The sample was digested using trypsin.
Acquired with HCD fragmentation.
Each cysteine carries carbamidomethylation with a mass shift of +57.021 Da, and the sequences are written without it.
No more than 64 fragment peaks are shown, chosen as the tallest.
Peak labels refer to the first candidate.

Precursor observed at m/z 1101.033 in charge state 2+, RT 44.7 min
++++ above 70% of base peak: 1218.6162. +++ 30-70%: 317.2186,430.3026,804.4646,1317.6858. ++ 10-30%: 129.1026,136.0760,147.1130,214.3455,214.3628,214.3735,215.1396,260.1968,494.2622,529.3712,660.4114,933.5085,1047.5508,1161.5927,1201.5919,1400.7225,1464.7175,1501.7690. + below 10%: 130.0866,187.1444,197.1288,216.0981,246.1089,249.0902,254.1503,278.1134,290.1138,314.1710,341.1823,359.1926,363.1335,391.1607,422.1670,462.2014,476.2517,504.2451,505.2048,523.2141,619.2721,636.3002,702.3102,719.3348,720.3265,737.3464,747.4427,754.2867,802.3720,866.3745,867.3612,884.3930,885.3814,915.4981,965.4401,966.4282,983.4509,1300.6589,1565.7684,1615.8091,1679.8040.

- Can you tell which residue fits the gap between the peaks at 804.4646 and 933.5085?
  Gap 129.0439: glutamate (E), residue mass 129.0426.

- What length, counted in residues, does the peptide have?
  Residues: 21.

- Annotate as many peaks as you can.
  y1: 147.1130
y2: 260.1968
y3: 317.2186
y4: 430.3026
y5: 529.3712
y6: 660.4114
y7: 747.4427
y8: 804.4646
y9: 933.5085
y10: 1047.5508
y11: 1161.5927
y12: 1218.6162
y13: 1317.6858
y14: 1464.7175
y15: 1565.7684
y16: 1679.8040
b2: 215.1396
b4: 359.1926
b6: 636.3002
b7: 737.3464
b9: 983.4509
y1-H2O: 129.1026
y1-NH3: 130.0866
y9-H2O: 915.4981
y12-NH3: 1201.5919
y13-NH3: 1300.6589
y14-CH4SO: 1400.7225
y15-CH4SO: 1501.7690
y16-CH4SO: 1615.8091
b2-H2O: 197.1288
b3-H2O: 254.1503
b4-H2O: 341.1823
b5-H2O: 504.2451
b6-NH3: 619.2721
b7-H2O: 719.3348
b7-NH3: 720.3265
b8-H2O: 866.3745
b8-NH3: 867.3612
b9-NH3: 966.4282
a2: 187.1444
internal NT: 216.0981
internal TGS: 246.1089
internal TM[Oxidation]: 249.0902
internal YN: 278.1134
internal NTM[Oxidation]: 363.1335
internal GSYN: 422.1670
internal NTM[Oxidation]V: 462.2014
Imm-Y: 136.0760

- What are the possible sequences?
  LTGSYNTM[Oxidation]VGNNEGSMVLGLK - 90% or LTGSYNTM[Oxidation]VGNNEGSMVLGIK - 10%